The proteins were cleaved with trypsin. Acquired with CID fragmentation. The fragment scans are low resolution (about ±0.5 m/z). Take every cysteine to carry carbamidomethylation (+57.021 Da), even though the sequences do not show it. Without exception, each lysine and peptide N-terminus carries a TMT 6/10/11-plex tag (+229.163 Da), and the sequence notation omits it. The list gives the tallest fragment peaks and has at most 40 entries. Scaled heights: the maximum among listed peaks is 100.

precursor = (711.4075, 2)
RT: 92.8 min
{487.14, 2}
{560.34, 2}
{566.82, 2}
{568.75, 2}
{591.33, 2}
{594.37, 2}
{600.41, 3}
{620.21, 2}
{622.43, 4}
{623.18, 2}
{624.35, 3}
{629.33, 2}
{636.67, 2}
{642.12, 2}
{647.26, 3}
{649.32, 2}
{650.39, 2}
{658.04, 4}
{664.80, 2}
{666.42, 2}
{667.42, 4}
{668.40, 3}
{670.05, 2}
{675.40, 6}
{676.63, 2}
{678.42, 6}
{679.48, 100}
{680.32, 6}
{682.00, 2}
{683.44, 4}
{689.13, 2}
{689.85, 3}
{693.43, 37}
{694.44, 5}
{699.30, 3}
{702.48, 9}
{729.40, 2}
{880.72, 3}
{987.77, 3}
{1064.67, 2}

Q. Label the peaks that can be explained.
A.
m/z 487.14: b2
m/z 594.37: y3
m/z 600.41: b3
m/z 693.43: y4
m/z 694.44: y4 iso1
m/z 702.48: parent-H2O^2+
m/z 729.40: b4

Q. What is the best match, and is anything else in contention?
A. QEIEVM(+15.99)AK [very high]

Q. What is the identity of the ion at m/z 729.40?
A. m/z 729.40 is identified as b4, representing the first 4 residues (QEIE), charge 1+.

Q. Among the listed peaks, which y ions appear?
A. y3 and y4.

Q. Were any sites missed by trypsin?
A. None present.

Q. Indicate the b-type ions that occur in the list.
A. b2, b3 and b4.